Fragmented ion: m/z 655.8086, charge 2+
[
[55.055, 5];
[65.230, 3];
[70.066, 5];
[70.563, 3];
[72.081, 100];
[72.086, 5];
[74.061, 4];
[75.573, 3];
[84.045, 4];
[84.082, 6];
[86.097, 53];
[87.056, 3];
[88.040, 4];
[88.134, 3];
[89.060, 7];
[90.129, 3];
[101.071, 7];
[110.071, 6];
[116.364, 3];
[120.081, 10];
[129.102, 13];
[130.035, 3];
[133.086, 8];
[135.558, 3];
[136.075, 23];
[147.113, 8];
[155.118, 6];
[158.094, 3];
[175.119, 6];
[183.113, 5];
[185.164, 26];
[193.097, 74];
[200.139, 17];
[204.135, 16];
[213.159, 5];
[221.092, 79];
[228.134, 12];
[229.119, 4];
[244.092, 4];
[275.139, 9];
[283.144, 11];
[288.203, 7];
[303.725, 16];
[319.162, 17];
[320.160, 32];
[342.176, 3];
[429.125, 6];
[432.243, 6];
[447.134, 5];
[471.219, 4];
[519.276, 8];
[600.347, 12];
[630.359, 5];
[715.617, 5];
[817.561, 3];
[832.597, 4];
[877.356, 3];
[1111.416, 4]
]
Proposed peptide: GYVIDEDSLDGK
Certainty: confident, 99%
Cleavages seen: 7 of 11
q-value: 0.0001
Observed mass: 1309.603 Da
Ion assignments: immonium V (72.08) | immonium E-H2O (84.05) | immonium K-NH3 (84.08) | immonium L/I (86.10) | immonium D (88.04) | y1-H2O (129.10) | immonium Y (136.08) | y1 (147.11) | internal-VI-CO (185.16) | a2 (193.10) | y2 (204.14) | internal-VI (213.16) | b2 (221.09) | internal-ID (229.12) | y3 (319.16) | b3 (320.16) | y4 (432.24) | internal-DEDS (447.13) | y5 (519.28)

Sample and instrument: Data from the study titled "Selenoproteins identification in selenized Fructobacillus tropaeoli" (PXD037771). The specimen is from Fructobacillus tropaeoli. Sample conditions: strain: CRL 2034; material: cell-free extract; medium: MRSf; time: 24 h growth; extract: size-exclusion chromatography selenium peak fraction, trypsin digest. Digestion protease: trypsin. Fragmentation was carried out by HCD, with Q Exactive HF as the instrument.